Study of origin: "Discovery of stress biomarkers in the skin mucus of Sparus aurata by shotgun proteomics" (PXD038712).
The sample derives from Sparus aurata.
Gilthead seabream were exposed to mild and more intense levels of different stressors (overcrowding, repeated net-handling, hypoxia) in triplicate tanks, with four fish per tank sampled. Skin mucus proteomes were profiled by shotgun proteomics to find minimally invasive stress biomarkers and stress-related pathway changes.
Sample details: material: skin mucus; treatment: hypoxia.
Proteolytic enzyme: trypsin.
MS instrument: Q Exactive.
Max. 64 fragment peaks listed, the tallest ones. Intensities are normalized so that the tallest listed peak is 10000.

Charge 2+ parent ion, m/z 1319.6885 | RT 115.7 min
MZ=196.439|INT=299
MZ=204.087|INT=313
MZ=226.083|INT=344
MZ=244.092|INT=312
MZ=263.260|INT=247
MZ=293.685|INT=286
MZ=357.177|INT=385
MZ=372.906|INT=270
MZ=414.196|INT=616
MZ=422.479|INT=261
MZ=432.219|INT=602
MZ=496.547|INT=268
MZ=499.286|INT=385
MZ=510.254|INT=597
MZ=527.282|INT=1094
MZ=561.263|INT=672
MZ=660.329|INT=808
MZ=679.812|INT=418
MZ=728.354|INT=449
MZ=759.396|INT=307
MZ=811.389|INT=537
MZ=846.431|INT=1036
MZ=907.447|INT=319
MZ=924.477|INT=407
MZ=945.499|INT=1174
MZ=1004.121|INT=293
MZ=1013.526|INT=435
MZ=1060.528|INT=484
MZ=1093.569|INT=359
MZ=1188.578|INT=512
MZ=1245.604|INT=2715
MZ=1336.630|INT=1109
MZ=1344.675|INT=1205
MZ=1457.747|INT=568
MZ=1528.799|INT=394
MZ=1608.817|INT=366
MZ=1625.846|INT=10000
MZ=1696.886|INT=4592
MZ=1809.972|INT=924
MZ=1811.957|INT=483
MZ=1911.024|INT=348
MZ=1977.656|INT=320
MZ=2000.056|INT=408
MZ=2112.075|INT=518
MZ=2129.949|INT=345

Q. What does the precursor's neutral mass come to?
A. From (m/z − 1.00728) × 2 we get 2637.362 Da.

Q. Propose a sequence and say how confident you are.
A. {"AVENINSTIAPALVGQDVSVVEQER": "secure"}

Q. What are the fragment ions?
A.
1625.85	y15
1696.89	y16
1245.60	y11
1344.68	y12
945.50	y8
527.28	b5
846.43	y7
1809.97	y17
660.33	y5
561.26	y4
414.20	b4
432.22	y3
510.25	b5-17
1457.75	y13
811.39	b8-18
2112.08	y20
1188.58	y10
1060.53	y9
728.35	b7
1013.53	b10
924.48	b9-18
1528.80	y14
499.29	a5
357.18	int ENI
1608.82	y15-17
1911.02	y18
226.08	int EN-18
244.09	int EN
759.40	y6

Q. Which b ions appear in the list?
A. b4, b5, b7 and b10.

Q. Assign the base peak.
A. m/z 1625.846 = y15; the last 15 residues (PALVGQDVSVVEQER), charge 1+.

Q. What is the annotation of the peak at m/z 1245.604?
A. m/z: 1245.604 | Ion: y11 | Description: the last 11 residues (GQDVSVVEQER), charge 1+

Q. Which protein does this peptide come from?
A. phosphopyruvate hydratase (eno1b, A0A671XLB5), residues 114 to 138.